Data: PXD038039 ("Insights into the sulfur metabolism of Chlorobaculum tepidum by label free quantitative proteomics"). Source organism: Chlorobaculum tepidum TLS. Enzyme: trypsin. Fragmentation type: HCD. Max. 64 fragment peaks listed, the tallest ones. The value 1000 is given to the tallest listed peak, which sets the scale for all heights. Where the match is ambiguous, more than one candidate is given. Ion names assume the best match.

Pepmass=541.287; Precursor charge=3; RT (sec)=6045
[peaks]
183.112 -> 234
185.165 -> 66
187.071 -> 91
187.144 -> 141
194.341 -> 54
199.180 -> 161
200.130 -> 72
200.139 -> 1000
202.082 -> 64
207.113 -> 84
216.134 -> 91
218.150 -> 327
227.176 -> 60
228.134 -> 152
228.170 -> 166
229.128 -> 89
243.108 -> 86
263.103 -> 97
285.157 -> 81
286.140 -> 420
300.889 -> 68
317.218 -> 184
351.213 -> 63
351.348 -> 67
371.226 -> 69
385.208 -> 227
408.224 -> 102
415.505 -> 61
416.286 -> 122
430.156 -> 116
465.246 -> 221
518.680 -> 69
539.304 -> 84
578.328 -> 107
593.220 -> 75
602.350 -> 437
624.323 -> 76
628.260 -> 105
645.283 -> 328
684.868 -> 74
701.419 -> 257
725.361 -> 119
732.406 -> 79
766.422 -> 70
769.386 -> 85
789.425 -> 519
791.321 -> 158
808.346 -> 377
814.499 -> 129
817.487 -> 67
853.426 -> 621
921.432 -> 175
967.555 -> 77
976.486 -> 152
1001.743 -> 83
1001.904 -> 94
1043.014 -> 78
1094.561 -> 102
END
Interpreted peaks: 218.150 -> y2; 317.218 -> y3; 416.286 -> y4; 602.350 -> y6; 701.419 -> y7; 351.213 -> y7++; 814.499 -> y8; 216.134 -> b2; 645.283 -> b6; 808.346 -> b7; 921.432 -> b8; 200.139 -> y2-H2O; 628.260 -> b6-NH3; 791.321 -> b7-NH3; 286.140 -> VGE internal; 385.208 -> VGEV internal; 430.156 -> DENA internal
Putative peptide: SKDENAYIVGEVVKA [secure]
Mods: none
Monoisotopic mass: 1620.8359 Da
Intensity explained: 48%
Bonds covered: 8 of 14
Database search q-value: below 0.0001
Organism: Chlorobaculum tepidum
Precursor neutral mass: 1620.839 Da
Order not fixed by the main ion series: S1-K2, D3-A6, G10-E11, K14-A15